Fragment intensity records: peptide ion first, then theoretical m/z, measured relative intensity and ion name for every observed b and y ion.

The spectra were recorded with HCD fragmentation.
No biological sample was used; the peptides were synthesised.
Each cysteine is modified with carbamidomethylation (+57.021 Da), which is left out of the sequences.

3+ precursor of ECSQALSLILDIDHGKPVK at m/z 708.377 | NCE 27
147.113 10 y1
290.081 26 b2
333.208 5 y6++
343.234 23 y3
377.113 3 b3
447.264 4 y8++
471.329 5 y4
504.777 5 y9++
528.350 5 y5
561.319 17 y10++
617.861 19 y11++
665.409 19 y6
674.403 21 y12++
717.919 93 y13++
774.461 100 y14++
780.436 8 y7
809.980 99 y15++
874.009 23 y16++
893.520 9 y8
917.525 76 y17++
997.541 4 y18++
1008.547 17 y9
1121.631 17 y10
1234.715 10 y11
1347.799 3 y12
1434.832 3 y13

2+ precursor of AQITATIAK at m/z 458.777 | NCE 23
147.113 1 y1
200.103 66 b2
218.150 3 y2
302.687 1 y6++
313.187 8 b3
331.234 1 y3
359.229 2 y7++
423.258 4 y8++
432.282 3 y4
503.319 7 y5
604.366 49 y6
717.451 100 y7
845.509 1 y8

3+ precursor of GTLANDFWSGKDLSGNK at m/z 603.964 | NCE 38
131.081 38 y2++
147.113 26 y1
159.076 25 b2
261.156 17 y2
272.160 9 b3
318.177 20 y3
343.198 3 b4
381.211 2 y7++
405.209 42 y4
409.722 3 y8++
453.238 11 y9++
518.293 35 y5
546.278 17 y10++
619.812 15 y11++
633.320 39 y6
677.325 11 y12++
734.347 10 y13++
761.415 10 y7
769.865 11 y14++
818.437 40 y8
826.407 2 y15++
905.469 100 y9
1091.548 47 y10
1238.616 13 y11
1353.643 4 y12